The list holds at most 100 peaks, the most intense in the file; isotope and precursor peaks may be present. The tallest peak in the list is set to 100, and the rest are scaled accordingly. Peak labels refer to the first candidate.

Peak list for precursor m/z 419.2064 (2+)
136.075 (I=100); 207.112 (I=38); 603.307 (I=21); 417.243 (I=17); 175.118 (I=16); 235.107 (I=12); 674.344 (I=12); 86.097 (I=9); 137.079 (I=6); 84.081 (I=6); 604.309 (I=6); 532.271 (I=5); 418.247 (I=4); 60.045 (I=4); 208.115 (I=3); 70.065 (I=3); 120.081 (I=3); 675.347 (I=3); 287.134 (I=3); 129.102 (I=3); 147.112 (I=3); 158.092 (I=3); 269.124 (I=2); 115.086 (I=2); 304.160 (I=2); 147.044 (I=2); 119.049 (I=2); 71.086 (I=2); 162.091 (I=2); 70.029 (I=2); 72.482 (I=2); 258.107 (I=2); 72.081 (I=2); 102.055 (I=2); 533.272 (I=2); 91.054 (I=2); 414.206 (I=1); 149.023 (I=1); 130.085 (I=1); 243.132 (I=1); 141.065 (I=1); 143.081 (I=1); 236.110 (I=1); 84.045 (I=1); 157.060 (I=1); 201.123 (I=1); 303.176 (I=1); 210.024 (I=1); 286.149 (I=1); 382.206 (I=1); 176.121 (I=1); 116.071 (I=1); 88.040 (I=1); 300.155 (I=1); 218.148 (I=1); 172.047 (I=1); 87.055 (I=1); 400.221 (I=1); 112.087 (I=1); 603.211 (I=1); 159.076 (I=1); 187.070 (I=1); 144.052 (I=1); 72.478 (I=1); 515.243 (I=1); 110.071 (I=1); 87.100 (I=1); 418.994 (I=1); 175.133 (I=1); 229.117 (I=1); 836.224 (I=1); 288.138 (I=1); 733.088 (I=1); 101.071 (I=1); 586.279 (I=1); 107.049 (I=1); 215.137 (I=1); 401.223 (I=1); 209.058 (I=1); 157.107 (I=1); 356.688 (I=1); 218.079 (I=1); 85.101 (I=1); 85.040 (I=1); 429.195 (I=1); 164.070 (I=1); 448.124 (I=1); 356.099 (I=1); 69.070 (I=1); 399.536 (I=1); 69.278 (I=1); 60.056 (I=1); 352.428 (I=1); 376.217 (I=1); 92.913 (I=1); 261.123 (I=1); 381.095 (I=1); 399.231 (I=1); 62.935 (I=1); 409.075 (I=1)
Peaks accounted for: 84.045 is immonium E-18, 86.097 is immonium L/I, 87.100 is immonium L/I isotope, 88.040 is immonium D, 102.055 is immonium E, 112.087 is immonium R-17, 115.086 is int(AA-28), 136.075 is immonium Y, 137.079 is immonium Y isotope, 143.081 is int(AA), 157.107 is y1-18, 158.092 is y1-17, 159.076 is int(AD-28), 175.118 is y1, 176.121 is y1 isotope, 187.070 is int(AD), 201.123 is int(DL-28), 207.112 is a2, 208.115 is a2 isotope, 215.137 is int(LE-28), 229.117 is int(DL), 235.107 is b2, 236.110 is b2 isotope, 243.132 is int(LE), 258.107 is int(AAD), 286.149 is y2-18, 287.134 is y2-17, 288.138 is y2-17 isotope, 300.155 is int(ADL), 304.160 is y2, 399.231 is y3-18, 400.221 is y3-17, 417.243 is y3, 418.247 is y3 isotope, 429.195 is int(ADLE), 515.243 is y4-17, 532.271 is y4, 533.272 is y4 isotope, 586.279 is y5-17, 603.307 is y5, 604.309 is y5 isotope, 674.344 is y6, 675.347 is y6 isotope
Proposed sequence: YAADLER
Reliability: firm
Lower-ranked matches: -
Molecular formula: C36H56N10O13
Theoretical neutral mass: 836.4028 Da
Intensity explained: 80%
Bonds covered: 6 of 6
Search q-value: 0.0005
Protein match: Peptidase M48 domain-containing protein (NITMOv2_1069, A0A0K2G986)
Location: 279-285

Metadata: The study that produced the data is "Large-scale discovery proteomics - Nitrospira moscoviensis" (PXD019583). Organism(s): Nitrospira moscoviensis. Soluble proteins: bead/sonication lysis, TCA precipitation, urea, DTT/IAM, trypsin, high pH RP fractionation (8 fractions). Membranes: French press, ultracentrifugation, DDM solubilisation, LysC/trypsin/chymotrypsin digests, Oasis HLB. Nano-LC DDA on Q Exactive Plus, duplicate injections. Sample conditions: run type: fraction series; strain: M-1; genome: NZ_CP011801.1; material: cells; medium: NOB mineral salts medium with nitrite; setting: membrane bioreactor, steady state; extract: soluble protein fraction, high pH reversed-phase fractionated; fraction: high pH fraction 1. enzyme=trypsin.